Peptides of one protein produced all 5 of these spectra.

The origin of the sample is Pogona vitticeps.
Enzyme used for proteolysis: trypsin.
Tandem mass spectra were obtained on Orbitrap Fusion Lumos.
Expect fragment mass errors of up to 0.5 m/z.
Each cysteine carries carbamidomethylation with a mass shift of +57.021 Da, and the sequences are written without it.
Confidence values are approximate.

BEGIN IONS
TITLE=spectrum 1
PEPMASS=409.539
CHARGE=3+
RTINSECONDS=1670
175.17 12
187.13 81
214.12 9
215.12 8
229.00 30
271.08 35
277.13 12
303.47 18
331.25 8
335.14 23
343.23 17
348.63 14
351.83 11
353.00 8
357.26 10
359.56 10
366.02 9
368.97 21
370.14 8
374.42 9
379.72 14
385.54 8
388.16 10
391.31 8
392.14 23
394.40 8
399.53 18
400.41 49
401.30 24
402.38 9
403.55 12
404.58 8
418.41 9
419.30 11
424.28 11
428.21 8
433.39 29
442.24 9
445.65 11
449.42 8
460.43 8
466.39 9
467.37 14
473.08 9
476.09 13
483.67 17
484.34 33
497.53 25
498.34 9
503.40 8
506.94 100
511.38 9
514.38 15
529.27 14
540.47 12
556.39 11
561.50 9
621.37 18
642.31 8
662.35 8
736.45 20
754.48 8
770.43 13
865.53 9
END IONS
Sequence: DVGGKKLHDEE [0.99]
Peak identities:
- y2, 277.13
- y3, 392.14
- y4, 529.27
- y5, 642.31
- y6, 770.43
- y9^2+, 506.94
- y10^2+, 556.39
- b5^2+, 229.00
- b8^2+, 418.41
- b9^2+, 476.09
- b10^2+, 540.47
- a2, 187.13

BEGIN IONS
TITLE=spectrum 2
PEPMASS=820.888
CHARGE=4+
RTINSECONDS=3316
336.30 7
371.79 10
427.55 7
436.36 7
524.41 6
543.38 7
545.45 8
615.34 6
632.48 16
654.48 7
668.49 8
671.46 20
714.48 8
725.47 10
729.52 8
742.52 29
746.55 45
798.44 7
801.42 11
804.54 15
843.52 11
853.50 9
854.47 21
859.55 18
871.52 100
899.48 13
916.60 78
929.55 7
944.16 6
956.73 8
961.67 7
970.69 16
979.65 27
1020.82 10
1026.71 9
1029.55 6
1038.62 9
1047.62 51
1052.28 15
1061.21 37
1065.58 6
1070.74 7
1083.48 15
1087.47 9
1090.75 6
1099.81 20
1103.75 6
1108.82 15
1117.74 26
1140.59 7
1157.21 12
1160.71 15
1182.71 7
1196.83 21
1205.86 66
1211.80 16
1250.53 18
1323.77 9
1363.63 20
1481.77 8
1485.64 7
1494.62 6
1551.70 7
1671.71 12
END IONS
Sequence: QREEQAEPDGTEDADKSAYLMGLNSADLVK [0.98]
Peak identities:
- y5, 545.45
- y6, 632.48
- y7, 746.55
- y8, 859.55
- y9, 916.60
- y10, 1047.62
- y10^2+, 524.41
- y11, 1160.71
- y12, 1323.77
- y14, 1481.77
- y19^2+, 1020.82
- y21^2+, 1099.81
- y22^2+, 1157.21
- y23^2+, 1205.86
- y23^3+, 804.54
- b4, 543.38
- b5, 671.46
- b5^2+, 336.30
- b6, 742.52
- b6^2+, 371.79
- b7, 871.52
- b7^2+, 436.36
- b9, 1083.48
- b10, 1140.59
- b13, 1485.64
- b15, 1671.71
- b17^2+, 944.16
- b18^2+, 979.65
- b19^2+, 1061.21
- b20^2+, 1117.74
- b22^2+, 1211.80
- y6-NH3, 615.34
- y7-NH3, 729.52
- y9-NH3, 899.48
- y10-H2O, 1029.55
- y21-H2O^2+, 1090.75
- y23-H2O^2+, 1196.83
- b5-NH3, 654.48
- b6-NH3, 725.47
- b7-H2O, 853.50
- b7-NH3, 854.47
- b9-H2O, 1065.58
- b18-H2O^2+, 970.69
- b20-H2O^2+, 1108.82
- a7, 843.52

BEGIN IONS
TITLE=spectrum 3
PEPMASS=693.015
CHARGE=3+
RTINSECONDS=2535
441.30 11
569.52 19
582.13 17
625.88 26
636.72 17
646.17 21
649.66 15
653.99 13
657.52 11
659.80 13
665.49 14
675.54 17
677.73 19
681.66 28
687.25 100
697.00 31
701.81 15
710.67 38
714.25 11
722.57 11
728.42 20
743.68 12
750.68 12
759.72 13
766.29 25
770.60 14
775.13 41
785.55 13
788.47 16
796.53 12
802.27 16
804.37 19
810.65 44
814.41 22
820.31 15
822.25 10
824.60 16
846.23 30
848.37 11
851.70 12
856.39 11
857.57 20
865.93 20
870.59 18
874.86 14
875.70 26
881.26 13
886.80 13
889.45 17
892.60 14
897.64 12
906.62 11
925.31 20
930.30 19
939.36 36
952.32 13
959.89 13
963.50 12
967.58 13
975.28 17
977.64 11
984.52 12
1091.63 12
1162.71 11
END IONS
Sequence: QAEEAEEQANTNLAKFRK [0.99]
Peak identities:
- y8, 977.64
- y9, 1091.63
- y10, 1162.71
- y10^2+, 582.13
- y11^2+, 646.17
- y12^2+, 710.67
- y13^2+, 775.13
- y14^2+, 810.65
- y15^2+, 874.86
- y16^2+, 939.36
- y17^2+, 975.28
- b14^2+, 750.68
- b15^2+, 814.41
- precursor-H2O^3+, 687.25

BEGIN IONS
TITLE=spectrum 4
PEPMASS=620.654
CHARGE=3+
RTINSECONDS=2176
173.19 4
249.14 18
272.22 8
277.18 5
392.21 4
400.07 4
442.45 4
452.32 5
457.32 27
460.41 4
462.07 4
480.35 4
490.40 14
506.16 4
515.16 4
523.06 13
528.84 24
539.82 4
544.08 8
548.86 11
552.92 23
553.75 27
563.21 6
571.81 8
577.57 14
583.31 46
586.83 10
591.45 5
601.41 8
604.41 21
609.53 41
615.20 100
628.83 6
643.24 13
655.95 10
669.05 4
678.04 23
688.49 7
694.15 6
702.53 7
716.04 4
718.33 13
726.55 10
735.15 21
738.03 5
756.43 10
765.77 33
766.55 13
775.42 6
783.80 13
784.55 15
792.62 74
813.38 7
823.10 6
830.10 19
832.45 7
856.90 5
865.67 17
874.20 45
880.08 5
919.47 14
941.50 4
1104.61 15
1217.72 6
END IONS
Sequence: LYDNHLGKSNNFGKPR [0.99]
Peak identities:
- y2, 272.22
- y4, 457.32
- y5, 604.41
- y6, 718.33
- y7, 832.45
- y8, 919.47
- y8^2+, 460.41
- y10, 1104.61
- y10^2+, 552.92
- y11, 1217.72
- y11^2+, 609.53
- y12^2+, 678.04
- y13^2+, 735.15
- y13^3+, 490.40
- y14^2+, 792.62
- y14^3+, 528.84
- y15^2+, 874.20
- y15^3+, 583.31
- b2, 277.18
- b3, 392.21
- b4, 506.16
- b5, 643.24
- b6, 756.43
- b7, 813.38
- b8, 941.50
- b10^2+, 571.81
- b11^2+, 628.83
- b12^2+, 702.53
- y12-H2O^2+, 669.05
- a2, 249.14

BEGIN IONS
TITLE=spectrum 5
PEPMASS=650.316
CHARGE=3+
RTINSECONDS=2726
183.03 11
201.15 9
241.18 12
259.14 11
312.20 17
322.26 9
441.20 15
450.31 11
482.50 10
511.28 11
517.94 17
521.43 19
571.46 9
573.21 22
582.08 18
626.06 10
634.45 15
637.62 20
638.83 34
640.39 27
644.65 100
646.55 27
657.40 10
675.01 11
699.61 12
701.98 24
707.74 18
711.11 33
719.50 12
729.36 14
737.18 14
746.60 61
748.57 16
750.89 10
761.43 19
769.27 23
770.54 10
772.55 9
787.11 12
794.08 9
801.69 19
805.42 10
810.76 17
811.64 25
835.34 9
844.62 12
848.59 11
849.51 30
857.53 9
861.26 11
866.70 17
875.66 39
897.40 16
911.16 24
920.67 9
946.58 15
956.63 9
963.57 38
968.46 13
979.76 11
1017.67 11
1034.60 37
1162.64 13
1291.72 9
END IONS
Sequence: QAEEAEEQANTNLAKFR [0.99]
Peak identities:
- y2, 322.26
- y3, 450.31
- y4, 521.43
- y5, 634.45
- y6, 748.57
- y7, 849.51
- y8, 963.57
- y8^2+, 482.50
- y9, 1034.60
- y9^2+, 517.94
- y10, 1162.64
- y10^2+, 582.08
- y11, 1291.72
- y11^2+, 646.55
- y12^2+, 711.11
- y13^2+, 746.60
- y15^2+, 875.66
- y16^2+, 911.16
- b2-NH3, 183.03
- b3-NH3, 312.20
- b4-NH3, 441.20
- b5-H2O, 511.28
- b7-H2O, 769.27
- b8-H2O, 897.40
- b9-H2O, 968.46
- b15-H2O^2+, 805.42
- precursor-H2O^3+, 644.65

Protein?
Myosin-6 (LOC110087834, A0ABM5EJ37).